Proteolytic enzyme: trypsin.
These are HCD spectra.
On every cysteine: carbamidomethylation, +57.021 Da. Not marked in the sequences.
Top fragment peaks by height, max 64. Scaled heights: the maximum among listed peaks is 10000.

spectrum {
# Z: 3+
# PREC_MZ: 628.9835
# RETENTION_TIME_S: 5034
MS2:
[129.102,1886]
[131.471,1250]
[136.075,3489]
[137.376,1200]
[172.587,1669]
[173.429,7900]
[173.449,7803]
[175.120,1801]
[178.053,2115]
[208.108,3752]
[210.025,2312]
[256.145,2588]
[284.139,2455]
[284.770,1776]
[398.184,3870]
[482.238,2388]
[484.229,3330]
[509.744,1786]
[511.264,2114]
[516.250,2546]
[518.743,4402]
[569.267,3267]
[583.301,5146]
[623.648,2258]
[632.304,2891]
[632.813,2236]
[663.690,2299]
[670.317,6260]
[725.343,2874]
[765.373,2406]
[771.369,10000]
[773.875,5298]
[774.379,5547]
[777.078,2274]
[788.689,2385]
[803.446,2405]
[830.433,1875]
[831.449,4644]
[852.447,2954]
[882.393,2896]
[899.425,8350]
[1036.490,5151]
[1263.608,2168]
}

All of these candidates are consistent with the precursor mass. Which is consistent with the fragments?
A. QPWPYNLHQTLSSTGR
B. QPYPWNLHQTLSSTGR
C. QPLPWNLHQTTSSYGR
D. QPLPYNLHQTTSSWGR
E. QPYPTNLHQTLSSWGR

The answer is QPLPWNLHQTTSSYGR, option C. How many b and y ions match? 3 for A, 3 for B, 12 for C, 3 for D and 1 for E.

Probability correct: 99%
Fragment annotation: 136.075 = imm Y; 175.120 = y1+; 208.108 = b2-H2O+; 256.145 = int(PW-CO); 284.139 = int(PW); 398.184 = int(PWN); 482.238 = y4+; 509.744 = y9-H2O++; 511.264 = int(LPWN); 516.250 = y13+++; 518.743 = y9++; 569.267 = y5+; 632.304 = y11++; 670.317 = y6+; 725.343 = y12++; 765.373 = y13-NH3++; 771.369 = y7+; 773.875 = y13++; 774.379 = y13++ iso1; 831.449 = b7-H2O+; 882.393 = y8-NH3+; 899.425 = y8+; 1036.490 = y9+; 1263.608 = y11+